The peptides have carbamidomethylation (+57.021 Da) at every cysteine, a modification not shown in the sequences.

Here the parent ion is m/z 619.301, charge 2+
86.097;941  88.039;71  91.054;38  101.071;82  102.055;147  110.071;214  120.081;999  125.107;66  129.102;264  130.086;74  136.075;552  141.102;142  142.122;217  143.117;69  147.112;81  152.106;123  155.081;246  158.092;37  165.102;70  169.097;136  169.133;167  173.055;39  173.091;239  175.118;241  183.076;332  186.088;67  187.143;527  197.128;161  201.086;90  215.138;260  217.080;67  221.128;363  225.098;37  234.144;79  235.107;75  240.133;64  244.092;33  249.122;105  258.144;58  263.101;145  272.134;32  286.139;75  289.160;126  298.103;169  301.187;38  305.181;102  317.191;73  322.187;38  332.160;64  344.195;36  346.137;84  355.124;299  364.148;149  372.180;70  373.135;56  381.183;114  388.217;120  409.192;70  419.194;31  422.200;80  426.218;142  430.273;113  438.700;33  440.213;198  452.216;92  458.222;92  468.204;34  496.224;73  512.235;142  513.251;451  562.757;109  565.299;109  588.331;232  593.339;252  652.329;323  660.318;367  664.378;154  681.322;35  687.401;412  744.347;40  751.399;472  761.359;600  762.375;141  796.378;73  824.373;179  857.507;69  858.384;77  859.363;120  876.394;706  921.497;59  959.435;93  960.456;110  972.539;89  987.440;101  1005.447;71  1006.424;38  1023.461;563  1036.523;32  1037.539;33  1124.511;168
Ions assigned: 175.118 y(1) +R, 289.160 y(2) +N, 426.218 y(3) +H, 513.251 y(4) +S, 660.318 y(5) +F, 761.359 y(6) +T, 381.183 y(6)(2+), 876.394 y(7) +D, 438.700 y(7)(2+), 1023.461 y(8) +F, 512.235 y(8)(2+), 1124.511 y(9) +T, 562.757 y(9)(2+), 215.138 b(2) +LT, 158.092 y(1)-17, 272.134 y(2)-17, 409.192 y(3)-17, 496.224 y(4)-17, 744.347 y(6)-17, 372.180 y(6)-18(2+), 858.384 y(7)-18, 859.363 y(7)-17, 1005.447 y(8)-18, 1006.424 y(8)-17, 197.128 b(2)-18, 344.195 b(3)-18, 187.143 a(2), 217.080 int. DT, 221.128 int. TF-28, 225.098 int. SH, 235.107 int. FS, 249.122 int. TF, 263.101 int. FD, 346.137 int. TFD-18, 364.148 int. TFD, 86.097 imm(L/I), 88.039 imm(D), 110.071 imm(H), 120.081 imm(F)
First choice: LTFDTFSHNR - confident
Elemental formula: C55H80N16O17
Explained intensity: 52%
Bonds covered: 9 of 9
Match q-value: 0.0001

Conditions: The sample material stems from Mytilus edulis. Experimental condition: material: digestive gland mitochondria; extract: phosphoprotein enrichment; treatment: hypoxia-reoxygenation (10 min anoxia, 15 min reoxygenation). Protein digestion was performed with trypsin. Analysis was carried out on Q Exactive.